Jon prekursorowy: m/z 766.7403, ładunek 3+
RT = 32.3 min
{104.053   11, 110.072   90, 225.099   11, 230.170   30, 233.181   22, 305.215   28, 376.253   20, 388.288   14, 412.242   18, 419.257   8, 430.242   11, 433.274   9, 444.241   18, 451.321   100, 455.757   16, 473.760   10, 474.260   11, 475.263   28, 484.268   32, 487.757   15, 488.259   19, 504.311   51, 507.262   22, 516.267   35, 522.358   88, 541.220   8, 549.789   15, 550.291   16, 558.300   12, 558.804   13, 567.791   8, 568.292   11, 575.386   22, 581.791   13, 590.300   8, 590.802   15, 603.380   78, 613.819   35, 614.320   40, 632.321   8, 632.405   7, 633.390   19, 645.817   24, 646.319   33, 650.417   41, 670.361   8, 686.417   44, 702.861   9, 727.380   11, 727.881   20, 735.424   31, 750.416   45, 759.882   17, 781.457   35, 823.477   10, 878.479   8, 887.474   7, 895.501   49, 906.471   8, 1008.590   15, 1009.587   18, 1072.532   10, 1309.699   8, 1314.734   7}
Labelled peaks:
451.321,y1 +K[+304.2071]
522.358,y2 +A
650.417,y3 +Q
781.457,y4 +M
895.501,y5 +N
1008.590,y6 +I
376.253,b1 +[+304.2071]-A
433.274,b2 +G
504.311,b3 +A
603.380,b4 +V
750.416,b5 +M[+15.9949]
887.474,b6 +H
444.241,b6++
487.757,b7++ +S
516.267,b8++ +G
581.791,b9++ +M
645.817,b10++ +Q
632.405,y3-H2O
633.390,y3-NH3
878.479,y5-NH3
686.417,b5-CH4SO
823.477,b6-CH4SO
507.262,b8-H2O++
575.386,a4
225.099,int. HS
104.053,Imm-M
110.072,Imm-H
305.215,tag ion
646.319,b10++ M+1
1009.587,y6 M+1
Call: [+304.2071]-AGAVM[+15.9949]HSGMQINMQAK[+304.2071] - firm, 99%
Modified residues: a TMTpro tag on the N-terminus, oxidation on M5 and a TMTpro tag on K16 | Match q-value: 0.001 | From protein: Isoform ZAKbeta of Mitogen-activated protein kinase kinase kinase 20 (MAP3K20, Q9NYL2-2) | Location: 392-407 | Species: Homo sapiens | Neutral mass: 2297.199 Da | Residues the ladder does not order: none

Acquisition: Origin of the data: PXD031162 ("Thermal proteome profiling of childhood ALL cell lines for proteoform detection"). Sampled organism(s): Homo sapiens. Proteolysis was carried out with trypsin. Fragmentation by HCD; spectra measured on Q Exactive HF.